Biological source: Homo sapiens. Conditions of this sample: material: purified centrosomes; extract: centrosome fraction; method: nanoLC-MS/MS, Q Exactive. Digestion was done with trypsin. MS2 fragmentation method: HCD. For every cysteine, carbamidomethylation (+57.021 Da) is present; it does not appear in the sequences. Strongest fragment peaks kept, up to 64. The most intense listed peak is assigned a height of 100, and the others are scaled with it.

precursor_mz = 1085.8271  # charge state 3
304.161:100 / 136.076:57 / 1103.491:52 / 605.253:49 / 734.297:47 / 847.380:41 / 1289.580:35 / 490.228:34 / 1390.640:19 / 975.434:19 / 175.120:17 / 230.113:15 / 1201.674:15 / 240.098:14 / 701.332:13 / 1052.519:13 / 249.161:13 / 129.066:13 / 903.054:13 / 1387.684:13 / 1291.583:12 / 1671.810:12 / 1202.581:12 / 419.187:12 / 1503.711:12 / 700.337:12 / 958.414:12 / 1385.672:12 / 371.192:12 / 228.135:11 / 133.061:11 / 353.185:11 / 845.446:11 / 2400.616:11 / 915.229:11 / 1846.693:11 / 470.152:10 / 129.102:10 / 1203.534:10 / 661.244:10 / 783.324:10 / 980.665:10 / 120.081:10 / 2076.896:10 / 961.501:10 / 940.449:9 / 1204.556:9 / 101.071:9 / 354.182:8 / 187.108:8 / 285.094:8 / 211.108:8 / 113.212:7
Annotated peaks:
immonium Q 101.071
immonium Y 136.076
y1 175.120
int SV 187.108
int VQ 228.135
y2 304.161
int LEQ-H2O 353.185
int LEQ 371.192
y3 419.187
y4 490.228
y5 605.253
b6 661.244
y6 734.297
y7 847.380
y8-NH3 958.414
y8 975.434
y9 1103.491
y10 1202.581
y11 1289.580
y12 1390.640
y13 1503.711
Likeliest peptide: ESSNNEQDNSLLEQYLTSVQQLEDADER selected as M+1
Reliability: 90%
Formula: C132H208N38O58 | Backbone bonds with an ion: 14 of 27 | Taxon: Homo sapiens | Order taken from the database: E1-E6, Q7-Y15